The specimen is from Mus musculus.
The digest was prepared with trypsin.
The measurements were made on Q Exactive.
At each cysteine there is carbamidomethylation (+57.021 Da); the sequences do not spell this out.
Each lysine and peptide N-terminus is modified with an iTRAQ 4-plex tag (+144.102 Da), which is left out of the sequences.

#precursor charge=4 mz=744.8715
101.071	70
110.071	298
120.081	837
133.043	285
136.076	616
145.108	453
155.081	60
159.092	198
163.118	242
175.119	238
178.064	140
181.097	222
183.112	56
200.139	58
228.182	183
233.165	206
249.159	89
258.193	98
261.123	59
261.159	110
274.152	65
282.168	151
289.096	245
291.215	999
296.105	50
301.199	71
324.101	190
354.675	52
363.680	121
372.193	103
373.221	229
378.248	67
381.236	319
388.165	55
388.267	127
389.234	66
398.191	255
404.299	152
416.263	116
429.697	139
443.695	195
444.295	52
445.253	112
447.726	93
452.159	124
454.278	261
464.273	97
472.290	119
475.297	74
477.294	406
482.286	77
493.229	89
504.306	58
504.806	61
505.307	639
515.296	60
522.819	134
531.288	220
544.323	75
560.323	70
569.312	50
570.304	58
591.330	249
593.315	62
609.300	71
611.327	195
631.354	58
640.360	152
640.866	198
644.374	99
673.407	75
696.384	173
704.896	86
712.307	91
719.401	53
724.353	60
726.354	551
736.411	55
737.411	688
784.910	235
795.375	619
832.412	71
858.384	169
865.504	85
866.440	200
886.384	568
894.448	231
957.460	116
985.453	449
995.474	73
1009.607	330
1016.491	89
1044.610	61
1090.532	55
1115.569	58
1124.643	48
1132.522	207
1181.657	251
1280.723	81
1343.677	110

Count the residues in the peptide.
20 residues.

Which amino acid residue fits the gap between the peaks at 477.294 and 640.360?
The residue matching the gap of 163.066 is tyrosine (Y), residue mass 163.063.

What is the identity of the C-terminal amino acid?
Lysine, i.e. K.

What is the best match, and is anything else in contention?
HVTEDCVFIYCQVGDKPYWK
P(correct): 0.99

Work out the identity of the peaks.
291.215 (y1), 477.294 (y2), 640.360 (y3), 737.411 (y4), 1009.607 (y5), 505.307 (y5++), 1124.643 (y6), 1181.657 (y7), 591.330 (y7++), 1280.723 (y8), 640.866 (y8++), 704.896 (y9++), 784.910 (y10++), 866.440 (y11++), 832.412 (y17+++), 282.168 (b1), 381.236 (b2), 482.286 (b3), 611.327 (b4), 726.354 (b5), 363.680 (b5++), 886.384 (b6), 443.695 (b6++), 985.453 (b7), 493.229 (b7++), 1132.522 (b8), 719.401 (y4-H2O), 696.384 (y9-NH3++), 464.273 (b3-H2O), 593.315 (b4-H2O), 354.675 (b5-H2O++), 858.384 (a6), 957.460 (a7), 233.165 (int(FI-CO)), 261.123 (int(PY)), 261.159 (int(FI)), 289.096 (int(CQ)), 296.105 (int(YC-CO)), 324.101 (int(YC)), 388.165 (int(CQV)), 445.253 (int(GDK)), 452.159 (int(YCQ)), 544.323 (int(VGDK)), 101.071 (Q immonium), 110.071 (H immonium), 120.081 (F immonium), 133.043 (C(cam) immonium), 136.076 (Y immonium), 159.092 (W immonium), 145.108 (tag ion)